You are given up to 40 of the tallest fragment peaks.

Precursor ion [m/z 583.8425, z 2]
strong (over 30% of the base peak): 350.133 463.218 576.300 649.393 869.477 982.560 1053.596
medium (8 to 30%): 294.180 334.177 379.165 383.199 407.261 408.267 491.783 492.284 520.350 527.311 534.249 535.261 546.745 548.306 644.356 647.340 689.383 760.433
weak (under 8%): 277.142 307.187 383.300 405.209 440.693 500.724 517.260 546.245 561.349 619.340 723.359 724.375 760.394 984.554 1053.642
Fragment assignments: 1053.60 -> y8+, 869.48 -> y6+, 982.56 -> y7+, 576.30 -> IYE(+57.02)L internal, 463.22 -> IYE(+57.02) internal, 350.13 -> YE(+57.02) internal, 647.34 -> b5+, 760.43 -> b6+, 491.78 -> y7++, 520.35 -> y4+, 294.18 -> y2+, 689.38 -> y5-NH3+, 527.31 -> y8++, 407.26 -> y3+
Best candidate: IAIYE(+57.02)LLFK - very weak, 35% / another sequence or form - moderate, 65%

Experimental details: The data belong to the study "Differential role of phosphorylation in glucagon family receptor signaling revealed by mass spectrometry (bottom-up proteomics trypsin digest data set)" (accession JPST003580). Sample: Homo sapiens. Conditions of this sample: strain: FreeStyle 293-F; material: cells; treatment: GIP (1-42); dose: 1 µM; time: 10 min. The digest was prepared with trypsin.